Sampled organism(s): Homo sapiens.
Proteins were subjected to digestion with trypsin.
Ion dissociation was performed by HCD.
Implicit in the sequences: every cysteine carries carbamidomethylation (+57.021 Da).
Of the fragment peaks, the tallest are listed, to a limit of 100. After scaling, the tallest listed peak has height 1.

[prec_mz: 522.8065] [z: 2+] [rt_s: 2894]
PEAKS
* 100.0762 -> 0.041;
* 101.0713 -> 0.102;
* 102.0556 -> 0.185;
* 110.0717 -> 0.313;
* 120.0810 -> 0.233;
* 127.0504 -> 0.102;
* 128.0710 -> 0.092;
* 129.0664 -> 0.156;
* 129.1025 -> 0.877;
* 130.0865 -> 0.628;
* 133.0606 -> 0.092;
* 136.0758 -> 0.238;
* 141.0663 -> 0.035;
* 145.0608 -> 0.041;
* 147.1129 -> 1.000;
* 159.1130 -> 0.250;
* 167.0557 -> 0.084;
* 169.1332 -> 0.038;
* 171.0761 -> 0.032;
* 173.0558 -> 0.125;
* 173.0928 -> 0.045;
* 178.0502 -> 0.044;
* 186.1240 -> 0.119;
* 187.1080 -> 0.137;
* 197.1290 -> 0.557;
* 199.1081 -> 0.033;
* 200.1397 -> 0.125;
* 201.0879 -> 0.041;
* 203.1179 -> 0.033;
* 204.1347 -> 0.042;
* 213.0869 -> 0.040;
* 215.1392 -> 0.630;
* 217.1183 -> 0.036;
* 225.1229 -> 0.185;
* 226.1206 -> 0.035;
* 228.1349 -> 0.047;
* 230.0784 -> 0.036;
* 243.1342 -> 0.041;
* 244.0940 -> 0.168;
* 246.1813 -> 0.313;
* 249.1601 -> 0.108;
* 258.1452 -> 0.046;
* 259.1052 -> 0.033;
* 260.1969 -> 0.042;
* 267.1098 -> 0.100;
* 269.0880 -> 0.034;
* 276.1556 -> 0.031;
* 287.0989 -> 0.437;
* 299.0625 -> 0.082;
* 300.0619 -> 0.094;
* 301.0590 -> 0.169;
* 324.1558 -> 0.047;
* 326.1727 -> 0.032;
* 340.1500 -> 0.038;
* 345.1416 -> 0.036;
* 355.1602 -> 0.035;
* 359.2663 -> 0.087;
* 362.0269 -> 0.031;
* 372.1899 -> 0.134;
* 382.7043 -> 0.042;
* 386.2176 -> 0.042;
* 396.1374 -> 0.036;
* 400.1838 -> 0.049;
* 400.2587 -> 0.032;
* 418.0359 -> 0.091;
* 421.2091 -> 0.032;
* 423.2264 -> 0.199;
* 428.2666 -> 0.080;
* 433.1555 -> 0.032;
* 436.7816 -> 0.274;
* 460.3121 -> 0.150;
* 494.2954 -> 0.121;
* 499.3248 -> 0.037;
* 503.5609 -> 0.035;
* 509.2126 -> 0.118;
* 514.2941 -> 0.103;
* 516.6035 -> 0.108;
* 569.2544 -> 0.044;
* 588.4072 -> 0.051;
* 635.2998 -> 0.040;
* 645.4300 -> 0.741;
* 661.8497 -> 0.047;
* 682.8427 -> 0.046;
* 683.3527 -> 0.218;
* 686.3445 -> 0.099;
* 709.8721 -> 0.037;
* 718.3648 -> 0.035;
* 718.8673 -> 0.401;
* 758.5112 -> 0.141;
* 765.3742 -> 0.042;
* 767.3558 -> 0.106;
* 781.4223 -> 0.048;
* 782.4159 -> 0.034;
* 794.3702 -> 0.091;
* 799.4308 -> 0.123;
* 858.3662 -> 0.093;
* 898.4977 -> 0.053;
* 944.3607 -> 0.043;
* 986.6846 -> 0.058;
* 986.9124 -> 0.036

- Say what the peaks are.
  147.1129 (y1+), 246.1813 (y2+), 359.2663 (y3+), 460.3121 (y4+), 588.4072 (y5+), 645.4300 (y6+), 758.5112 (y7+), 436.7816 (y8++), 494.2954 (y9++), 173.0558 (b2+), 287.0989 (b3+), 400.1838 (b4+), 686.3445 (b7+), 799.4308 (b8+), 898.4977 (b9+), 129.1025 (y1-H2O+), 130.0865 (y1-NH3+), 428.2666 (y8-NH3++), 269.0880 (b3-H2O+), 781.4223 (b8-H2O+), 145.0608 (a2+), 259.1052 (a3+), 372.1899 (a4+), 514.2941 (precursor-NH3++), 400.2587 (int LGKT)

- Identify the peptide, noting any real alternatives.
  GDNLGKTIVK
Probability: 0.99

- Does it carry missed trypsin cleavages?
  1 found, after K6.

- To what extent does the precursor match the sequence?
  theoretical_mz=522.8060; error=+0.9 ppm.